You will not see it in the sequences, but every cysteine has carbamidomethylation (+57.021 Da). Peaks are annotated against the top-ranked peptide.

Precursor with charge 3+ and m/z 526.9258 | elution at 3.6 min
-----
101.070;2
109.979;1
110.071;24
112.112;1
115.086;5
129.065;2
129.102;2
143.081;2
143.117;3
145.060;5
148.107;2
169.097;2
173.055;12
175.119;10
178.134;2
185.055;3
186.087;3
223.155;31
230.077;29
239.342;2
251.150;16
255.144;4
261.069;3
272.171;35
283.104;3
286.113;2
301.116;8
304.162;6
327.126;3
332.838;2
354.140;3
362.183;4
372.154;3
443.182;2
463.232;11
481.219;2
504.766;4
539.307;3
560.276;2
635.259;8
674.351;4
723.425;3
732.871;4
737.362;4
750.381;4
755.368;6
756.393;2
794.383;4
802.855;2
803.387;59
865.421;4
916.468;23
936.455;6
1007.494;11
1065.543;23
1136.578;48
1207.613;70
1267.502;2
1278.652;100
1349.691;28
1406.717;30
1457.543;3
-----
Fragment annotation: 175.119: y1 +R; 272.171: y2 +P; 755.368: y6; 504.766: y8 2+ +PR; 1065.543: y9 +G; 1136.578: y10 +A; 1207.613: y11 +A; 1278.652: y12 +A; 1349.691: y13 +A; 1406.717: y14 +G; 173.055: b2 +DG; 230.077: b3 +G; 301.116: b4 +A; 372.154: b5 +A; 443.182: b6 +A; 255.144: y2-NH3; 737.362: y6-H2O; 560.276: y10-NH3 2+; 283.104: b4-H2O; 354.140: b5-H2O; 145.060: a2; 115.086: int. AA-CO; 129.065: int. GA; 143.081: int. AA; 186.087: int. GGA; 101.070: imm(Q)
Candidate: DGGAAAAGPRPEQEPR - 0.99
Intensity explained: 63%; Stretches of unproven order: D1-G2, P9-R10, P11-E14

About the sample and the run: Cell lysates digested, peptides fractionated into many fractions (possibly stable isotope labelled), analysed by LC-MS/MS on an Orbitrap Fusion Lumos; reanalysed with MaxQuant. The sample: material: cells. The proteins underwent trypsin digestion. The measurements were made on Orbitrap Fusion Lumos.